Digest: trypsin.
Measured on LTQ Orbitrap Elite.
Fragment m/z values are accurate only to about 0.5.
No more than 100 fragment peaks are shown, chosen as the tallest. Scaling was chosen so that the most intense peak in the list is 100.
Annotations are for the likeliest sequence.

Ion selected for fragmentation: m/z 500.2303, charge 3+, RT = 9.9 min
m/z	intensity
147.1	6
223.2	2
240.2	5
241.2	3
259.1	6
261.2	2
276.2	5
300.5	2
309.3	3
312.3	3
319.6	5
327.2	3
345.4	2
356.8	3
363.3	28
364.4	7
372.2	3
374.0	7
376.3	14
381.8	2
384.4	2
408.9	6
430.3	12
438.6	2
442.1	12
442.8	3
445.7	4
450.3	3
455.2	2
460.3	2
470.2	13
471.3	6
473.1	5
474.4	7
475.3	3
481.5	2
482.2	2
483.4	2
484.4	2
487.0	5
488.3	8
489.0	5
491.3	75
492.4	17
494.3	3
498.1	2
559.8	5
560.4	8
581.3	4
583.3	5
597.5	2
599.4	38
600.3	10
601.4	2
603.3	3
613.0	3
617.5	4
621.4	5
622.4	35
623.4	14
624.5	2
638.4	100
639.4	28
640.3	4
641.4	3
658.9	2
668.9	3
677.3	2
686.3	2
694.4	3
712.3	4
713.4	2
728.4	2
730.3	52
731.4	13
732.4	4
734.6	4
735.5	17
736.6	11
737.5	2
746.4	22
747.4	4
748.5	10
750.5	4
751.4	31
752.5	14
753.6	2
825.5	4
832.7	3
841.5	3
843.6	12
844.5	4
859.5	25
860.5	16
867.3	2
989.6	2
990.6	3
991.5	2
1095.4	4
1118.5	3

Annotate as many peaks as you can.
| m/z | ion |
|---|---|
| 147.1 | y1 +K |
| 276.2 | y2 +E |
| 363.3 | y3 +S |
| 491.3 | y4 +Q |
| 638.4 | y5 +M(+15.99) |
| 751.4 | y6 +L |
| 376.3 | y6++ |
| 442.1 | y7++ +M |
| 488.3 | b4 |
| 748.5 | b6 +EM |
| 240.2 | b2-H2O |
| 599.4 | b5-H2O |
| 730.3 | b6-H2O |
| 364.4 | y3 M+1 |
| 492.4 | y4 M+1 |
| 639.4 | y5 M+1 |
| 731.4 | b6-H2O M+1 |
| 752.5 | y6 M+1 |

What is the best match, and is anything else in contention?
#1 EKTEEMLM(+15.99)QSEK [confident]

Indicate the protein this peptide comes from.
Caprin family member 2 (Caprin2, A0ABK0M449), residues 334 to 345.

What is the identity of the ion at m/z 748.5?
m/z 748.5 is labelled b6, which refers to the first 6 residues (EKTEEM), charge 1+.

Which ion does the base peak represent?
m/z 638.4 corresponds to y5, i.e. the last 5 residues (MQSEK), charge 1+.

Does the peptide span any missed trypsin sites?
No cut occurred after K2, so the count is 1.